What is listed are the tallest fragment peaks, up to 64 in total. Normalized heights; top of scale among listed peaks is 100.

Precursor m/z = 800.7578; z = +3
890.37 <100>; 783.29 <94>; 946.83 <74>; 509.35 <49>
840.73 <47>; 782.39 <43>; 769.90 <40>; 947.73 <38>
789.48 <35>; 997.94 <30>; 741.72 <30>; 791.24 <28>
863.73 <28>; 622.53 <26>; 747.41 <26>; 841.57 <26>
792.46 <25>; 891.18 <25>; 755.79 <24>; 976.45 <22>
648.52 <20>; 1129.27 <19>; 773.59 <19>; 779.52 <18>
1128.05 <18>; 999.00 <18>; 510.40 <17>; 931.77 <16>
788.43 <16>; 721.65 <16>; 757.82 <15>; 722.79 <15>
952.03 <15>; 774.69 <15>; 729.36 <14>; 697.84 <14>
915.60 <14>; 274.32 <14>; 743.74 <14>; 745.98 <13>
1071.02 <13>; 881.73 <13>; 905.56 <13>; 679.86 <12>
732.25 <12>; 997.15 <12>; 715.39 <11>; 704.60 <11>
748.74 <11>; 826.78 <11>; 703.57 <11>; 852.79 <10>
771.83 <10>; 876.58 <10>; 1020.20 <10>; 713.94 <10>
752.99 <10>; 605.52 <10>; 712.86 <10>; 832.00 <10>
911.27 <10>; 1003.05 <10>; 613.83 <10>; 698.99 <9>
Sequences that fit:
  DGHAVVVGGGYIGLELAAVLTM(+15.99)NK	highly likely, 90%
Calculated mass: 2399.2519 Da
Matched intensity: 36%
Bond coverage: 10 of 23
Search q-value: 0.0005
Measured neutral mass: 2399.252 Da
Fragment assignments:
| m/z | ion |
|---|---|
| 509.35 | y4 |
| 622.53 | y5 |
| 721.65 | y6 |
| 863.73 | y8 |
| 976.45 | y9 |
| 743.74 | y22+++ |
| 648.52 | b14++ |
| 712.86 | b15++ |
| 769.90 | b16++ |
| 840.73 | b18++ |
| 890.37 | b19++ |
| 946.83 | b20++ |
| 997.15 | b21++ |
| 1071.02 | b22++ |
| 1128.05 | b23++ |
| 510.40 | y4 iso1 |

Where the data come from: The sample was taken from Selaginella moellendorffii. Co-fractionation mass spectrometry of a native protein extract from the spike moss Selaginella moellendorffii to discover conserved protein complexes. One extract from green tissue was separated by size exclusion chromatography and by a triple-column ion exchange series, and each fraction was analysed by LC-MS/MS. Peptides were produced with trypsin as the protease. The data come from Orbitrap Fusion Lumos. Fragment tolerance: 0.5 m/z.